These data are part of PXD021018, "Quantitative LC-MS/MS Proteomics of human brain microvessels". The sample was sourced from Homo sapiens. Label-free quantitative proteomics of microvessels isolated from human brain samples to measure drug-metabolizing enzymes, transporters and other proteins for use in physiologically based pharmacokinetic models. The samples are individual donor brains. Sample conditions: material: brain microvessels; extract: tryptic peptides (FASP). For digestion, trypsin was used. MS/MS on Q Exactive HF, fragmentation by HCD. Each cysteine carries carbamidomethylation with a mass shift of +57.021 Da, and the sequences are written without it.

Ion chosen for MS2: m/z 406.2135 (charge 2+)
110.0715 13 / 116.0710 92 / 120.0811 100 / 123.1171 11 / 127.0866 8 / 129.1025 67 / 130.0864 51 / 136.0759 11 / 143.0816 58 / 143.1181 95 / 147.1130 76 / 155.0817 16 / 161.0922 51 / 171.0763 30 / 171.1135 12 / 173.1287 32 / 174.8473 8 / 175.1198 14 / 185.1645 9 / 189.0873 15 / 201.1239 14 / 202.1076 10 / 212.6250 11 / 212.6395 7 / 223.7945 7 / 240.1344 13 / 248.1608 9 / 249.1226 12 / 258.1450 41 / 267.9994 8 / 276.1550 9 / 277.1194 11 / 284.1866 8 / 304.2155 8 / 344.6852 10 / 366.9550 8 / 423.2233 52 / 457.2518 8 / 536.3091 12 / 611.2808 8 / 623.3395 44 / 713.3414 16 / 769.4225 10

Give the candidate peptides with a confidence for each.
STSIFEK [99%]

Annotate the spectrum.
immonium F 120.0811, y1-H2O 129.1025, y1-NH3 130.0864, y1 147.1130, a2 161.0922, b2-H2O 171.0763, SI-CO internal 173.1287, b2 189.0873, SI internal 201.1239, FE-CO internal 249.1226, y2-H2O 258.1450, y2 276.1550, FE internal 277.1194, y3 423.2233, y4 536.3091, y5 623.3395

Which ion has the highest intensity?
The peak at m/z 120.0811 is assigned to immonium F, which represents the immonium ion of phenylalanine.

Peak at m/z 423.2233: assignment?
m/z 423.2233 = y3; the last 3 residues (FEK), charge 1+.